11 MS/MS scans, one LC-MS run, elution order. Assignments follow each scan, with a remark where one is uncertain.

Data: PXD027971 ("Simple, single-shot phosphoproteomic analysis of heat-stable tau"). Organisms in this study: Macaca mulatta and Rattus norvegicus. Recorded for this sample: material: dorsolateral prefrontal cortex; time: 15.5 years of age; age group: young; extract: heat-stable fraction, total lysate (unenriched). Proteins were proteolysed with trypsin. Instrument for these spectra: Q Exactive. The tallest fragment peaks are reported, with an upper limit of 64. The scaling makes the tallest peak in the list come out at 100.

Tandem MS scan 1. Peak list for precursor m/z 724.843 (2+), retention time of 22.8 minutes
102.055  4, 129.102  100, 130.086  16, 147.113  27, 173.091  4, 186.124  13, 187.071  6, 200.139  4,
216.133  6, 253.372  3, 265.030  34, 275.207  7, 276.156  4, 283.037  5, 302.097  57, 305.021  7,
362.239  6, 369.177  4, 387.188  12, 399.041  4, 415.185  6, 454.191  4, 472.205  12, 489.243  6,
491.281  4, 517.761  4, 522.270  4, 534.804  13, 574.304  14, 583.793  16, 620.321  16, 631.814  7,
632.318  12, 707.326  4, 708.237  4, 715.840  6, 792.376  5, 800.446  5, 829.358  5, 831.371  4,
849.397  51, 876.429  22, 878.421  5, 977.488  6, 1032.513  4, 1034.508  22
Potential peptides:
1. ADDLGKGGN[Deamidated]EESKK: very high, 99%
Matched peaks: 102.06 is Imm-E; 129.10 is y1-H2O; 130.09 is y1-NH3; 147.11 is y1; 186.12 is GK internal; 187.07 is b2; 216.13 is SK internal; 275.21 is y2; 302.10 is b3; 362.24 is y3; 387.19 is a4; 415.19 is b4; 454.19 is b5-H2O; 472.21 is b5; 489.24 is y9^2; 491.28 is y4; 517.76 is y10^2; 574.30 is y11^2; 620.32 is y5; 631.81 is y12^2; 715.84 is parent-H2O^2; 792.38 is y7; 829.36 is b9; 831.37 is y8-H2O; 849.40 is y8; 977.49 is y9; 1034.51 is y10

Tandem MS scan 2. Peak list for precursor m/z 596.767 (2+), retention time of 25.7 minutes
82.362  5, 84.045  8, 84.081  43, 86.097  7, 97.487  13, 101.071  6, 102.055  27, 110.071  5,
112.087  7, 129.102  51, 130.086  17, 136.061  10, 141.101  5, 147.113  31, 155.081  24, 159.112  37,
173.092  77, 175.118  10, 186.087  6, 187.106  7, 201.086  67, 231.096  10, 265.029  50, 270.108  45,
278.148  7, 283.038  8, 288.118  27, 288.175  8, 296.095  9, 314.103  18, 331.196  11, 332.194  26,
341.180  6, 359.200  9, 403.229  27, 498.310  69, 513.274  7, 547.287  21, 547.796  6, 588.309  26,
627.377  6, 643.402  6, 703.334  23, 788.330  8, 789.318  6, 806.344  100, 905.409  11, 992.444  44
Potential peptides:
1. AESVCDGQAGQK: very high, 99%
Matched peaks: 84.05 is Imm-E-H2O; 84.08 is Imm-K-NH3; 101.07 is Imm-Q; 102.06 is Imm-E; 129.10 is y1-H2O; 130.09 is y1-NH3; 147.11 is y1; 159.11 is SV-CO internal; 173.09 is a2; 186.09 is GQ internal; 187.11 is SV internal; 201.09 is b2; 270.11 is b3-H2O; 288.12 is b3; 332.19 is y3; 403.23 is y4; 588.31 is y6; 703.33 is y7; 788.33 is y8-H2O; 789.32 is y8-NH3; 806.34 is y8; 905.41 is y9; 992.44 is y10

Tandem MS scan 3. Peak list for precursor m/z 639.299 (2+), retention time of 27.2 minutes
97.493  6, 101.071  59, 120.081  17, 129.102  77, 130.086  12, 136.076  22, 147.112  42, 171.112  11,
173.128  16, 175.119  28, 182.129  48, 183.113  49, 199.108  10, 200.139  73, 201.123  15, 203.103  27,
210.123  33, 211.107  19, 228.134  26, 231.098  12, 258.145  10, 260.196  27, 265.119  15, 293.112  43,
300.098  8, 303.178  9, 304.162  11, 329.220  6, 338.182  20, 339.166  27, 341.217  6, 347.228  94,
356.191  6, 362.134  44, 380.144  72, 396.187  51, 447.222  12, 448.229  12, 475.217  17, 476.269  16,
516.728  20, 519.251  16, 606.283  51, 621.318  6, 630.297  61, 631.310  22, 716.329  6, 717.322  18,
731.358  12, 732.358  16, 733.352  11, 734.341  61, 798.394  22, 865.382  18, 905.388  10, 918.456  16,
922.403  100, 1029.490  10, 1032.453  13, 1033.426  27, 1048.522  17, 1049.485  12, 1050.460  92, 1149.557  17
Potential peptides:
1. QVQGMQSSQQ[Deamidated]R: low, 55%
2. QVQGMQSSQ[Deamidated]QR: low, 45%
These differ only in where the modification sits.
Matched peaks (first sequence): 101.07 is a1; 175.12 is y1; 200.14 is a2; 210.12 is b2-H2O; 211.11 is b2-NH3; 228.13 is b2; 304.16 is y2; 338.18 is b3-H2O; 339.17 is b3-NH3; 356.19 is b3; 396.19 is b4-NH3; 516.73 is y9-H2O^2; 519.25 is y4; 606.28 is y5; 630.30 is parent-H2O^2; 716.33 is y6-H2O; 717.32 is y6-NH3; 734.34 is y6; 865.38 is y7; 922.40 is y8; 1032.45 is y9-H2O; 1033.43 is y9-NH3; 1050.46 is y9

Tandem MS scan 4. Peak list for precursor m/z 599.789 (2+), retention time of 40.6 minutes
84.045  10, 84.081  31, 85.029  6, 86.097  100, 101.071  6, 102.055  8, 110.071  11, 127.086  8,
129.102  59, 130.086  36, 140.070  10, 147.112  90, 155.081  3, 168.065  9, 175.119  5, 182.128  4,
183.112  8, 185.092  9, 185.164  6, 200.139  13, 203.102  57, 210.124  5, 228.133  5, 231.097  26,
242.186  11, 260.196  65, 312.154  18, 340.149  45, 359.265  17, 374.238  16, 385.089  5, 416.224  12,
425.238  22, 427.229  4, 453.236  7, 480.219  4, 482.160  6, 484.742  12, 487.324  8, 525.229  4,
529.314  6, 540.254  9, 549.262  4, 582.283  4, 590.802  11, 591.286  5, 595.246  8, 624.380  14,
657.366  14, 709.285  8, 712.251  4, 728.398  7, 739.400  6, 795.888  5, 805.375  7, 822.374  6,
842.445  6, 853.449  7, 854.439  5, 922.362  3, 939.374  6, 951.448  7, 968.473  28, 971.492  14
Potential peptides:
1. TEN[Deamidated]NDHINLK: moderate, 80%
2. TENN[Deamidated]DHINLK: very low, 20%
These differ only in where the modification sits.
Matched peaks (first sequence): 84.05 is Imm-E-H2O; 84.08 is Imm-K-NH3; 86.10 is Imm-L/I; 102.06 is Imm-E; 110.07 is Imm-H; 129.10 is y1-H2O; 130.09 is y1-NH3; 147.11 is y1; 200.14 is IN-CO internal; 203.10 is a2; 228.13 is IN internal; 231.10 is b2; 242.19 is y2-H2O; 260.20 is y2; 374.24 is y3; 427.23 is y7^2; 480.22 is NDHI internal; 482.16 is N[Deamidated]NDH internal; 484.74 is y8^2; 487.32 is y4; 540.25 is y9-H2O^2; 549.26 is y9^2; 624.38 is y5; 712.25 is b6; 739.40 is y6; 853.45 is y7; 939.37 is b8; 951.45 is y8-NH3; 968.47 is y8

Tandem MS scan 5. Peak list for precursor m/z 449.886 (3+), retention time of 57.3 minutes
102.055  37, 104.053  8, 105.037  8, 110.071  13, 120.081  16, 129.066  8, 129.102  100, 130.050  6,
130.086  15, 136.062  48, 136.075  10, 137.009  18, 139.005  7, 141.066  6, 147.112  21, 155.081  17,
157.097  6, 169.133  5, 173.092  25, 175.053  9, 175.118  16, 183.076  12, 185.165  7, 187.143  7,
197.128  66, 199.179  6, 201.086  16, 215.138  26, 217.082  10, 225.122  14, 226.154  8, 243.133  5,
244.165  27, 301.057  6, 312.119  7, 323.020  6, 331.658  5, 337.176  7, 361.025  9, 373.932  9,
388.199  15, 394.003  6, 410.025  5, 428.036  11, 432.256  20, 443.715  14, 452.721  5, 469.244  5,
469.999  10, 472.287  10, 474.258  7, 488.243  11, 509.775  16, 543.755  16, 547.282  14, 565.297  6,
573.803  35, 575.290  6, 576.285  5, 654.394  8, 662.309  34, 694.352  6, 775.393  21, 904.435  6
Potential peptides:
1. ELEAELDDERK with an M+1 precursor: very high, 99%
Matched peaks: 102.06 is a1; 129.10 is y1-H2O; 130.09 is y1-NH3; 147.11 is y1; 215.14 is a2; 225.12 is b2-H2O; 243.13 is b2; 331.66 is y5^2; 388.20 is y6^2; 432.26 is y3; 443.72 is y7-H2O^2; 452.72 is y7^2; 488.24 is y8^2; 543.76 is y9-H2O^2; 547.28 is y4; 662.31 is y5; 775.39 is y6; 904.44 is y7

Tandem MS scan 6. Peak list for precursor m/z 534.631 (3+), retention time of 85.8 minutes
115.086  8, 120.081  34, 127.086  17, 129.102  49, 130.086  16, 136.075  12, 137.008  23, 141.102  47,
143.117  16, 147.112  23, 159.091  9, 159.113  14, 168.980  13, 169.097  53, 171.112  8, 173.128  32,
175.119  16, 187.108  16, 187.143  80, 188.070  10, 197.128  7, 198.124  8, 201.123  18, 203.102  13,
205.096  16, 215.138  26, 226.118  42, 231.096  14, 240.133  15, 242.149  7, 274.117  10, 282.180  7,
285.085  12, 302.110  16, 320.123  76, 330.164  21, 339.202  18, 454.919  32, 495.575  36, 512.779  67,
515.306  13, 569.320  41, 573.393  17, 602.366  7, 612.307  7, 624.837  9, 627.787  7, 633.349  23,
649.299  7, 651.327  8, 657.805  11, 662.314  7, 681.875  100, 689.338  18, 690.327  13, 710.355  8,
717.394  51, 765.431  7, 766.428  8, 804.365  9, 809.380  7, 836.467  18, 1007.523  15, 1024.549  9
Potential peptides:
1. APAPQLPSIPDRSPR: very high, 99%
Matched peaks: 141.10 is a2; 169.10 is b2; 175.12 is y1; 240.13 is b3; 339.20 is PQL internal; 454.92 is y12^3; 512.78 is y9^2; 515.31 is y4; 569.32 is y10^2; 624.84 is y11-NH3^2; 633.35 is y11^2; 681.88 is y12^2; 710.36 is y6-NH3; 717.39 is y13^2; 1007.52 is y9-NH3; 1024.55 is y9

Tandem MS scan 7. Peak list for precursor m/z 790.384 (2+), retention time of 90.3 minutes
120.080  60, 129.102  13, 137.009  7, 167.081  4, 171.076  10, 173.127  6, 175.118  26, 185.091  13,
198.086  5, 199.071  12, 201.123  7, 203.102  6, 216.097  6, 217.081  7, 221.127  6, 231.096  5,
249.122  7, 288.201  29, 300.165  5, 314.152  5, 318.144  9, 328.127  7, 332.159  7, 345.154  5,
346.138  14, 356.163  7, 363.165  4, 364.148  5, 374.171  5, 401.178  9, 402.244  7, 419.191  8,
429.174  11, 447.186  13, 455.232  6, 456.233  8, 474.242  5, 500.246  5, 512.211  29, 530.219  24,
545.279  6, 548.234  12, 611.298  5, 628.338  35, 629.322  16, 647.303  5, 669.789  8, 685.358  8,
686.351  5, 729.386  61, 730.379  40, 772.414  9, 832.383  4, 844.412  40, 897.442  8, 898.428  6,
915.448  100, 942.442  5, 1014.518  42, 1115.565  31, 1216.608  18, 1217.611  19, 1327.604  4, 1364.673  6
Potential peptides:
1. Q[Deamidated]SFTTVADTPENLR: low, 50%
2. QSFTTVADTPENLR with an M+1 precursor: low, 45%
The 1 Da shift has two readings: isotope or deamidation.
Matched peaks (first sequence): 120.08 is Imm-F; 173.13 is TV-CO internal; 175.12 is y1; 185.09 is TT-H2O internal; 199.07 is b2-H2O; 201.12 is TV internal; 203.10 is TT internal; 217.08 is b2; 221.13 is FT-CO internal; 249.12 is FT internal; 288.20 is y2; 346.14 is b3-H2O; 364.15 is b3; 402.24 is y3; 447.19 is b4-H2O; 548.23 is b5-H2O; 628.34 is y5; 647.30 is b6-H2O; 729.39 is y6; 844.41 is y7; 897.44 is y8-H2O; 898.43 is y8-NH3; 915.45 is y8; 1014.52 is y9; 1115.57 is y10; 1216.61 is y11; 1217.61 is y11 isotope

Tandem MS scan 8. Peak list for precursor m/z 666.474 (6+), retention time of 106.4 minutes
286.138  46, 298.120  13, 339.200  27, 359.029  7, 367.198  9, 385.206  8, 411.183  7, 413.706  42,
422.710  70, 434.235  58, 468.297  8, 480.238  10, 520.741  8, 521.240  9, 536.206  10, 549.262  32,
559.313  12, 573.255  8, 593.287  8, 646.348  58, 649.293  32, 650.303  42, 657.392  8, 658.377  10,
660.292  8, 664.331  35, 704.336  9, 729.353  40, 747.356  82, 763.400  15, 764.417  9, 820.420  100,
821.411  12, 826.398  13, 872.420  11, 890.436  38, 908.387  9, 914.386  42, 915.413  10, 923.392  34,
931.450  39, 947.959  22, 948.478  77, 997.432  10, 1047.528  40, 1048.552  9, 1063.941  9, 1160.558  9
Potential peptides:
1. EETGHLMQAEDTSHHAAPMSVPEPHAATVSPPTDGTTR with an M+1 precursor: low, 60%
Matched peaks: 385.21 is TVSP internal; 411.18 is PPTD internal; 413.71 is y8-H2O^2; 422.71 is y8^2; 434.24 is y4; 536.21 is b5-H2O; 549.26 is y5; 593.29 is y12-NH3^2; 649.29 is b6-H2O; 650.30 is y6; 729.35 is y7-H2O; 747.36 is y7; 826.40 is y8-H2O; 908.39 is b8-H2O; 914.39 is b17-H2O^2; 923.39 is b17^2; 931.45 is y9; 997.43 is b9

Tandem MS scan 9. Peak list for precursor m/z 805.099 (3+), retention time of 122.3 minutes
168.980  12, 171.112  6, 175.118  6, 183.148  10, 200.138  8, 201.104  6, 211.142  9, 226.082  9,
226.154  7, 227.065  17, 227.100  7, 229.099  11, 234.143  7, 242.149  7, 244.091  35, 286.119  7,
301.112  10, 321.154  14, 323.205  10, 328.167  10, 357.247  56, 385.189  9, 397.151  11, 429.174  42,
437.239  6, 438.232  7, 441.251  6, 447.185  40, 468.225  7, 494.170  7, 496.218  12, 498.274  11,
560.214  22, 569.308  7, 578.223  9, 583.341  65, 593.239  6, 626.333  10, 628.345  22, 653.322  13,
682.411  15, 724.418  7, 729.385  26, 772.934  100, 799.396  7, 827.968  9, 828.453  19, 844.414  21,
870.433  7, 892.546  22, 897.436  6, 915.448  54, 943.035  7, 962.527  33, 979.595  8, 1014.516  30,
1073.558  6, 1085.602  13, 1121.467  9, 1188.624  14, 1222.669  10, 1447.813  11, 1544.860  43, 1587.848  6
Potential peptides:
1. DQGPMVLQPPKNQ[Deamidated]SPIVPEPLK: low, 50%
2. DQGPMVLQPPKN[Deamidated]QSPIVPEPLK: low, 50%
These differ only in where the modification sits.
Matched peaks (first sequence): 183.15 is PI-CO internal; 201.10 is PM-CO internal; 211.14 is PI internal; 226.08 is b2-H2O; 226.15 is PK internal; 227.07 is b2-NH3; 227.10 is PE internal; 229.10 is PM internal; 242.15 is LQ internal; 244.09 is b2; 286.12 is GPM internal; 301.11 is b3; 323.21 is PPK internal; 328.17 is PMV internal; 357.25 is y3; 385.19 is GPMV internal; 437.24 is PEPL internal; 441.25 is PMVL internal; 569.31 is PMVLQ internal; 583.34 is y5; 653.32 is b12^2; 682.41 is y6; 724.42 is y13^2; 772.93 is y14^2; 827.97 is y15-H2O^2; 828.45 is y15-NH3^2; 892.55 is y8; 943.04 is y17^2; 1085.60 is y20^2; 1222.67 is y11; 1447.81 is y13; 1544.86 is y14

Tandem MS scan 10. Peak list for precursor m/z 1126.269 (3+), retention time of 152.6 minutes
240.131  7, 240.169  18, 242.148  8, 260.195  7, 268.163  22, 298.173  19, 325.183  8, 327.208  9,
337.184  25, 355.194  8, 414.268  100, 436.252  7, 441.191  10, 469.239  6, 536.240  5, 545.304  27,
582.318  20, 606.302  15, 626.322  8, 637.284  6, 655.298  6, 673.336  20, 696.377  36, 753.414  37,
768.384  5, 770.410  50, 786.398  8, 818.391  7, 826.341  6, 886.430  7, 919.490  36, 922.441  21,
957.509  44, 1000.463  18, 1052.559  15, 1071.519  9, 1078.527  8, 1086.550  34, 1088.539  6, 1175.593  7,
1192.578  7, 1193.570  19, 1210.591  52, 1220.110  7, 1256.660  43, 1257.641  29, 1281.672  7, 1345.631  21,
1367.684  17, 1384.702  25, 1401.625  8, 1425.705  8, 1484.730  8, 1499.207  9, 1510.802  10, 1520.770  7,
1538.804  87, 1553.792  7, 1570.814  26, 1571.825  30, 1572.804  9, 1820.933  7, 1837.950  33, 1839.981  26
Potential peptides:
1. GSLGATGEIKGPTVGGGVPGISVQGLEGNLQMPGIK with an M+1 precursor: high, 90%
Matched peaks: 240.13 is b3-H2O; 242.15 is LQ internal; 260.20 is y2; 268.16 is PGI internal; 298.17 is PTV internal; 337.18 is y6^2; 355.19 is GPTV internal; 414.27 is y4; 469.24 is b6-H2O; 545.30 is y5; 582.32 is PGISVQ internal; 626.32 is b14-NH3^2; 655.30 is b8-H2O; 768.38 is b9-H2O; 786.40 is b9; 919.49 is y18^2; 957.51 is y9; 1086.55 is y10; 1256.66 is y12; 1367.68 is y13-NH3; 1384.70 is y13; 1510.80 is a18; 1520.77 is b18-H2O; 1538.80 is b18; 1553.79 is y15-NH3; 1570.81 is y15; 1571.83 is y15 isotope; 1820.93 is y18-NH3; 1837.95 is y18

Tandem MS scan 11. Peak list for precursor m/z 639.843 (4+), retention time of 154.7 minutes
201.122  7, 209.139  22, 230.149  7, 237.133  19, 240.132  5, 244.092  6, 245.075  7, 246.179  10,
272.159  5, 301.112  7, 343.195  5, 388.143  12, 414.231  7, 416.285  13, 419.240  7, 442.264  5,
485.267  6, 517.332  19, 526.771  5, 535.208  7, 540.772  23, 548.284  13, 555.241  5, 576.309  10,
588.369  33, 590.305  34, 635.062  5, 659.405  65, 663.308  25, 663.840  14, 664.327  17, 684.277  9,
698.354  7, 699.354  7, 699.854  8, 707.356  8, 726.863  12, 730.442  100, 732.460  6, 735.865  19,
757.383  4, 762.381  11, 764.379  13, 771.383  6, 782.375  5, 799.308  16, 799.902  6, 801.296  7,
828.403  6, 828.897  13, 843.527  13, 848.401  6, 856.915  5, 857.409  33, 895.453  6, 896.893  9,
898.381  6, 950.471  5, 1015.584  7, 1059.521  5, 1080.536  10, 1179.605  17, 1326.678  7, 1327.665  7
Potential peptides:
1. TKEQASHLGGAVFSGAGN[Deamidated]IAAATGLVK: moderate, 80%
2. TKEQASHLGGAVFSGAGNIAAATGLVK with an M+1 precursor: very low, 15%
The 1 Da shift has two readings: isotope or deamidation.
Matched peaks (first sequence): 230.15 is b2; 244.09 is AGN[Deamidated] internal; 246.18 is y2; 272.16 is TGL internal; 301.11 is GAGN[Deamidated] internal; 343.20 is ATGL internal; 416.29 is y4; 517.33 is y5; 540.77 is b11^2; 588.37 is y6; 590.31 is b12^2; 659.41 is y7; 663.84 is b13^2; 698.35 is b14-H2O^2; 707.36 is b14^2; 726.86 is b15-H2O^2; 730.44 is y8; 735.87 is b15^2; 762.38 is b16-H2O^2; 771.38 is b16^2; 782.38 is b7; 799.90 is b17^2; 843.53 is y9; 848.40 is b18-H2O^2; 857.41 is b18^2; 895.45 is b8; 1080.54 is b11; 1179.61 is b12; 1326.68 is b13